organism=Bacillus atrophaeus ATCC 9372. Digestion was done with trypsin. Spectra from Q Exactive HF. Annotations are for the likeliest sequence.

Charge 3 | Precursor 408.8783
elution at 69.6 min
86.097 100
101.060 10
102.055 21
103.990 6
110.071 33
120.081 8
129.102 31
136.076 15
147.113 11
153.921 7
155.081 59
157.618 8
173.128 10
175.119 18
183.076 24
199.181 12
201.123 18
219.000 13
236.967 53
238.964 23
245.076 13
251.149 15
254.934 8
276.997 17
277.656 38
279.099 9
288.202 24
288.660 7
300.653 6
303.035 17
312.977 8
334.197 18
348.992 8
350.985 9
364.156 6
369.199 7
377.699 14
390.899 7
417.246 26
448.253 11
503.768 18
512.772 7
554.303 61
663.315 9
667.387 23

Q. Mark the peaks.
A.
m/z 86.097: imm. L/I
m/z 554.303: y(4)
m/z 277.656: y(4)^2
m/z 110.071: imm. H
m/z 417.246: y(3)
m/z 288.202: y(2)
m/z 183.076: b(2)-18
m/z 667.387: y(5)
m/z 102.055: a(1)
m/z 503.768: y(8)-18^2
m/z 334.197: y(5)^2
m/z 175.119: y(1)
m/z 251.149: int IH
m/z 245.076: int ED
m/z 448.253: y(7)^2
m/z 512.772: y(8)^2

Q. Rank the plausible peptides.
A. EAEDIIHELR, probability 99%